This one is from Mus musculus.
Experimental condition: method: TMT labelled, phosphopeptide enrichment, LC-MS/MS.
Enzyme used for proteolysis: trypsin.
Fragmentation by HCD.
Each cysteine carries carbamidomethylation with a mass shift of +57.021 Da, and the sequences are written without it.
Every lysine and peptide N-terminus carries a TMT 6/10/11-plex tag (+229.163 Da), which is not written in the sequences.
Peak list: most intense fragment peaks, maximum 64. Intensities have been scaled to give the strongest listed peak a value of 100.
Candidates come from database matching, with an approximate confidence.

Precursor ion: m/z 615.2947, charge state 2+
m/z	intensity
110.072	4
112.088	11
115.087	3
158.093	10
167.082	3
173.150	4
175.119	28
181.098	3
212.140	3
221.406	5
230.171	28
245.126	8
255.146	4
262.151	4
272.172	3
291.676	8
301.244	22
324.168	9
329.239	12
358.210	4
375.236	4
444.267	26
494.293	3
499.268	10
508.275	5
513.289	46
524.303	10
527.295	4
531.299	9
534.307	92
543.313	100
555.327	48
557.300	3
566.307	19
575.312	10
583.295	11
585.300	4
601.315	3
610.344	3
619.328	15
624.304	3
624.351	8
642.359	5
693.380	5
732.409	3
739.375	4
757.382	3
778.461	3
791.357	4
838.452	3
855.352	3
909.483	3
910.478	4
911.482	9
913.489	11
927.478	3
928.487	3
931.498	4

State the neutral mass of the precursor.
The neutral mass is 1228.575 Da, from (m/z − 1.00728) × 2.

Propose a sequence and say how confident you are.
VDS[+79.9663]PM[+15.9949]LSR
Chance of being right: 99%
Next best: none in contention

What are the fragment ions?
112.088	Imm-R-NH3
158.093	y(1)-NH3
175.119	y(1)
230.171	tag ion
245.126	y(2)-NH3
262.151	y(2)
301.244	a(1)
329.239	b(1)
358.210	y(3)-NH3
375.236	y(3)
444.267	b(2)
513.289	b(3)-H3PO4
555.327	y(5)-CH4SO
566.307	precursor-H3PO4^2+
583.295	precursor-CH4SO^2+
601.315	y(5)-H2O
610.344	b(4)-H3PO4
619.328	y(5)
757.382	b(5)-H3PO4
791.357	b(5)-CH4SO
855.352	b(5)

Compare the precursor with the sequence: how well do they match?
By calculation the m/z is 615.2936, which means an error of +1.8 ppm.

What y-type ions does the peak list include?
y1, y2, y3 and y5.

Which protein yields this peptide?
Serine/threonine-protein kinase BRSK1 (Brsk1, Q5RJI5), residues 382 to 389.

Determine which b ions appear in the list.
b1, b2 and b5.